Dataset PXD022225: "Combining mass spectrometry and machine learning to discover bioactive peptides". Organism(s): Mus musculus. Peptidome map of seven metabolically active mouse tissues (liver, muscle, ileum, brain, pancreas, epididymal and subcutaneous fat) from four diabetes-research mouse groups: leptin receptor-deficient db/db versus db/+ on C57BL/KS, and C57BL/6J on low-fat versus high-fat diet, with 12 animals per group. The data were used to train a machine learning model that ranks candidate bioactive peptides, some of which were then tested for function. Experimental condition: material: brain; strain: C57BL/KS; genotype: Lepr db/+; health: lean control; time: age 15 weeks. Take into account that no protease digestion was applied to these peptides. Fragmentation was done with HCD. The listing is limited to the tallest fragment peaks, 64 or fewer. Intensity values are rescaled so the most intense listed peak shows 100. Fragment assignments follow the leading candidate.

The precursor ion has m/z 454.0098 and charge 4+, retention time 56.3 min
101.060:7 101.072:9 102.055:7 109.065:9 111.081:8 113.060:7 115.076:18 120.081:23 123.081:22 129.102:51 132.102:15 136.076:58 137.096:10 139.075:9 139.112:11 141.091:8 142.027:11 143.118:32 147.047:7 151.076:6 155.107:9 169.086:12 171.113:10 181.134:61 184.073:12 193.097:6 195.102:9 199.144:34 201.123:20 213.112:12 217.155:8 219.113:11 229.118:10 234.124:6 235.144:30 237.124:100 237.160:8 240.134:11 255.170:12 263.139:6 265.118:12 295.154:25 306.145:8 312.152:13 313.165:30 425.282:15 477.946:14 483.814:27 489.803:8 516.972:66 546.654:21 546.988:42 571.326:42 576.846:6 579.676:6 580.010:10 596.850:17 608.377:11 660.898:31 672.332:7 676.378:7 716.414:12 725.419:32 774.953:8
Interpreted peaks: y1+ +I (132.102), y5+ (608.377), y7++ +LK (425.282), y8++ +E (489.803), y10++ +VD (596.850), y11++ +K (660.898), y12++ +E (725.419), y13++ +V (774.953), y13+++ (516.972), y14+++ +Y (571.326), b2+ +TY (265.118), y2-H2O+ (171.113), y12-H2O++ (716.414), a2+ (237.124), immonium E (102.055), immonium Y (136.076)
Rank 1: TYVEKVDELKKKYGI
Probability correct: 0.99
Molecular formula: C84H137N19O25 | Calculated monoisotopic mass: 1812.0033 Da | Error: +3.7 ppm | Explained intensity: 37% | Bond coverage: 9 of 14 | From protein: Acyl-CoA-binding protein (Dbi, P31786) | Protein's organism: Mus musculus | Measured neutral mass: 1812.010 Da | Stretches of unproven order: V6-D7, L9-K10, K11-G14